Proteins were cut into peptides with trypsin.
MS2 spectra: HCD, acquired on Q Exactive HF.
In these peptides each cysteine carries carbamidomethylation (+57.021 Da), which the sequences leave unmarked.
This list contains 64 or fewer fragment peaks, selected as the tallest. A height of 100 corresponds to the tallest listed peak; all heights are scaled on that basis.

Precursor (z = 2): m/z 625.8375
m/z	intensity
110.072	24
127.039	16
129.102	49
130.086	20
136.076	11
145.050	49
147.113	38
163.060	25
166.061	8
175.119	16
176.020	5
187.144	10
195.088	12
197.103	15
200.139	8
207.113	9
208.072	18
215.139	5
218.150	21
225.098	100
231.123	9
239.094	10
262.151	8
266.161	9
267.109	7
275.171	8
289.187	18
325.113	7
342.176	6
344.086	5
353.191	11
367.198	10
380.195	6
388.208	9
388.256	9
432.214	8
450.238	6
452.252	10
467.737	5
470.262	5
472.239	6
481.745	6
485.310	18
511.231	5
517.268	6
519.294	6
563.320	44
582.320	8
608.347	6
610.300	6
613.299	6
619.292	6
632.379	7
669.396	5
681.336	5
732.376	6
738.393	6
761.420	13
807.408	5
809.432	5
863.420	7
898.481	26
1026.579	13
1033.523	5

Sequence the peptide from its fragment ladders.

For the precursor at m/z 625.8375 in charge state 2+, the neutral mass is 1249.660 Da.

Stepping through the y ions from the C-terminus, beginning from water plus a proton (19.018):
y1 147.113: +128.095 = K
y2 218.150: +71.037 = A
y3 289.187: +71.037 = A
y4 388.256: +99.069 = V
y5 519.294: +131.038 = M
y6 632.379: +113.085 = L/I
y7 761.420: +129.041 = E
y8 898.481: +137.061 = H
y9 1026.579: +128.098 = K
From the final y ion to the full peptide (MH+): 224.09 = possibly H + S (order not shown)

The b ladder begins at 1.007 (a proton) and is read from the N-terminus:
b2 225.098: +224.091 = possibly H + S (order not shown)
b3 353.191: +128.093 = K
b5 619.292: +266.101 = possibly E + H (order not shown)
b6 732.376: +113.084 = L/I
b7 863.420: +131.044 = M
b9 1033.523: +170.103 = possibly A + V, or G + L/I (order not shown)
Spacing between the final b ion and MH+ minus water: 199.13 = possibly A + K (order not shown)

From these steps alone: {224.091}KHELMVAAK. Leu and Ile weigh the same, so both are written L.

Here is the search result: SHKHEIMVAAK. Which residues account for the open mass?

The gap of 224.091 is SH, calculated 224.091.
The whole peptide comes to 1249.660 Da, against 1249.660 measured.

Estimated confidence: 0.99
Ions assigned: 147.113 y1 +K, 218.150 y2 +A, 289.187 y3 +A, 388.256 y4 +V, 519.294 y5 +M, 632.379 y6 +I, 761.420 y7 +E, 898.481 y8 +H, 1026.579 y9 +K, 582.320 y10++ +H, 225.098 b2 +SH, 353.191 b3 +K, 619.292 b5 +HE, 732.376 b6 +I, 863.420 b7 +M, 432.214 b7++, 481.745 b8++ +V, 1033.523 b9 +A, 517.268 b9++, 129.102 y1-H2O, 130.086 y1-NH3, 200.139 y2-H2O, 472.239 b4-H2O, 197.103 a2, 266.161 int HK, 267.109 int HE, 380.195 int HEI, 511.231 int HEIM, 110.072 H immonium